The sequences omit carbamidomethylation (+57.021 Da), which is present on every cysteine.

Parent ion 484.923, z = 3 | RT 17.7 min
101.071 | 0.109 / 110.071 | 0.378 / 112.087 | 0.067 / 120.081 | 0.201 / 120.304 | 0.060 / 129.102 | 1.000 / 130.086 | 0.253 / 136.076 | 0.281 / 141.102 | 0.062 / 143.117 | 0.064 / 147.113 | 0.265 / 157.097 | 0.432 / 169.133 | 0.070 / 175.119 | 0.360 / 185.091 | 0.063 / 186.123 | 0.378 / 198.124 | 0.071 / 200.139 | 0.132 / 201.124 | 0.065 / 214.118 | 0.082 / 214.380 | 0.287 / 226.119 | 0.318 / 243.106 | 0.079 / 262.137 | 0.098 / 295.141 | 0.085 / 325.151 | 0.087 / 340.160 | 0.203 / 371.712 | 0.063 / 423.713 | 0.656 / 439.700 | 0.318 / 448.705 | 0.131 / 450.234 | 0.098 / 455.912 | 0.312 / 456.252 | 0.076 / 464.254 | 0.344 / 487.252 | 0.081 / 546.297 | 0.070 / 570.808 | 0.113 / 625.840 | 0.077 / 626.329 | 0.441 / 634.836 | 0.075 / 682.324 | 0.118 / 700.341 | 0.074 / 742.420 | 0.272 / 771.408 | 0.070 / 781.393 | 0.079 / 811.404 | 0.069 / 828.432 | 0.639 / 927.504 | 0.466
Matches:
1) SPQNVVGQRPQDK 99%
Modifications: none
Molecular formula: C60H101N21O21
Explained intensity: 52%
Cleavages seen: 9 of 12
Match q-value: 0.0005
Observed mass: 1451.747 Da
Marked peaks:
101.071 | 0.109 = immonium Q / 110.071 | 0.378 = none / 112.087 | 0.067 = immonium R-NH3 / 120.081 | 0.201 = none / 120.304 | 0.060 = none / 129.102 | 1.000 = y1-H2O+ / 130.086 | 0.253 = y1-NH3+ / 136.076 | 0.281 = none / 141.102 | 0.062 = none / 143.117 | 0.064 = none / 147.113 | 0.265 = y1+ / 157.097 | 0.432 = a2+ / 169.133 | 0.070 = none / 175.119 | 0.360 = none / 185.091 | 0.063 = b2+ / 186.123 | 0.378 = none / 198.124 | 0.071 = none / 200.139 | 0.132 = none / 201.124 | 0.065 = none / 214.118 | 0.082 = none / 214.380 | 0.287 = none / 226.119 | 0.318 = none / 243.106 | 0.079 = none / 262.137 | 0.098 = y2+ / 295.141 | 0.085 = b3-H2O+ / 325.151 | 0.087 = none / 340.160 | 0.203 = int PQN / 371.712 | 0.063 = none / 423.713 | 0.656 = none / 439.700 | 0.318 = none / 448.705 | 0.131 = none / 450.234 | 0.098 = none / 455.912 | 0.312 = y12+++ / 456.252 | 0.076 = none / 464.254 | 0.344 = y8++ / 487.252 | 0.081 = y4+ / 546.297 | 0.070 = none / 570.808 | 0.113 = y10++ / 625.840 | 0.077 = y11-H2O++ / 626.329 | 0.441 = y5-NH3+ / 634.836 | 0.075 = y11++ / 682.324 | 0.118 = none / 700.341 | 0.074 = none / 742.420 | 0.272 = none / 771.408 | 0.070 = y6+ / 781.393 | 0.079 = none / 811.404 | 0.069 = y7-NH3+ / 828.432 | 0.639 = y7+ / 927.504 | 0.466 = y8+

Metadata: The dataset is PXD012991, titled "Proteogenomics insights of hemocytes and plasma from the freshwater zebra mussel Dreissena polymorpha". The analysed material came from Dreissena polymorpha. Enzyme used for proteolysis: trypsin. Measured on Q Exactive.